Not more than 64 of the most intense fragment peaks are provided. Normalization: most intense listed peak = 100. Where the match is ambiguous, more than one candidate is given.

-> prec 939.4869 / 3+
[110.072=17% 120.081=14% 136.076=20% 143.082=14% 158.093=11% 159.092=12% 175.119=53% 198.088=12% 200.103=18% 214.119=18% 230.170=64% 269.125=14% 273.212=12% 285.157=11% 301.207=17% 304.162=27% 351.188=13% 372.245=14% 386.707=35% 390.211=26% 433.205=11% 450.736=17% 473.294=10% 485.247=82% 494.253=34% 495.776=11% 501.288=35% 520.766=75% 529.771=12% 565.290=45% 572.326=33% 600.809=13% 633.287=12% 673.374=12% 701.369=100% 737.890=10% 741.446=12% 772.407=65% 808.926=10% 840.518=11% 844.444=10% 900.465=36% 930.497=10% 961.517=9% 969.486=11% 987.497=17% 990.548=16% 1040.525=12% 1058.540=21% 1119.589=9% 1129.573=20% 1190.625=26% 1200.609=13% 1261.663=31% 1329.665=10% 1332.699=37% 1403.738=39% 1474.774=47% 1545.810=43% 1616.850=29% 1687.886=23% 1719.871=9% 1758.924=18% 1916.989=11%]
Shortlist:
1) [TMT6plex]-AAEAEAQSAAAAAAAAAAEK[TMT6plex]AEEER [very high]
Modifications: a TMT 6/10/11-plex tag on the N-terminus and a TMT 6/10/11-plex tag on K20
Bond coverage: 23 of 24
Precursor neutral mass: 2815.439 Da
What each peak is: 701.369: b5; 772.407: b6; 230.170: tag ion; 175.119: y1; 1474.774: y12; 1545.810: y13; 1403.738: y11; 1332.699: y10; 900.465: b7; 501.288: b3; 572.326: b4; 1261.663: y9; 1616.850: y14; 304.162: y2; 1190.625: y8; 1687.886: y15; 1058.540: b9; 1129.573: b10; 200.103: AQ internal; 214.119: AAA internal; 1758.924: y16; 301.207: b1; 987.497: b8; 990.548: y6; 372.245: b2; 143.082: AA internal; 1200.609: b11; 273.212: a1; 633.287: y5; 673.374: a5; 1040.525: b9-H2O; 1916.989: y18; 433.205: y3; 969.486: b8-H2O; 495.776: y6^2; 158.093: y1-NH3; 285.157: AAAA internal; 844.444: y15^2; 737.890: y12^2; 473.294: a3; 808.926: y14^2; 1119.589: y7

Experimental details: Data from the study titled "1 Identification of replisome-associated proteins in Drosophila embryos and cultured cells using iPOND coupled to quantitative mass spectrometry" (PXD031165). The sample was sourced from Drosophila melanogaster. Protease: trypsin. Fragmentation: HCD.